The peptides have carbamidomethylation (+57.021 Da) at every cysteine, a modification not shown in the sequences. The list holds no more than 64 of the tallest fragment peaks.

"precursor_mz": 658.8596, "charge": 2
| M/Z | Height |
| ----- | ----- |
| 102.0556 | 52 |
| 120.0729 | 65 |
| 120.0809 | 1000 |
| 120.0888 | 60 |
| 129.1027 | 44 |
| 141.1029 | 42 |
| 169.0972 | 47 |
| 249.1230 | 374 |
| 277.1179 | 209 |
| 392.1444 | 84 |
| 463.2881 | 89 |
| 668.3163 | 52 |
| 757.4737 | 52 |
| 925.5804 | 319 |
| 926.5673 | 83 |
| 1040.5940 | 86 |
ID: FEDPAALEALLK
Estimated confidence: 0.90
Mods: none; Molecular formula: C61H97N13O19; Matched intensity: 78%; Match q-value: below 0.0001; Residues whose order the peaks leave open: F1-E2, P4-A5, A6-K12
Fragment ions: 757.47 -> y7, 463.29 -> y9^2 +PA, 1040.59 -> y10 +D, 277.12 -> b2 +FE, 392.14 -> b3 +D, 129.10 -> y1-18, 249.12 -> a2, 141.10 -> internal-PA-28, 169.10 -> internal-PA, 102.06 -> imm(E), 120.08 -> imm(F)

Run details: Sampled organism(s): Caulobacter vibrioides. Experimental condition: strain: NA1000 derivative; material: cells; extract: anti-FLAG co-immunoprecipitation after formaldehyde crosslinking. The enzyme used for digestion was trypsin. Precursors were fragmented using HCD; instrument: Q Exactive Plus.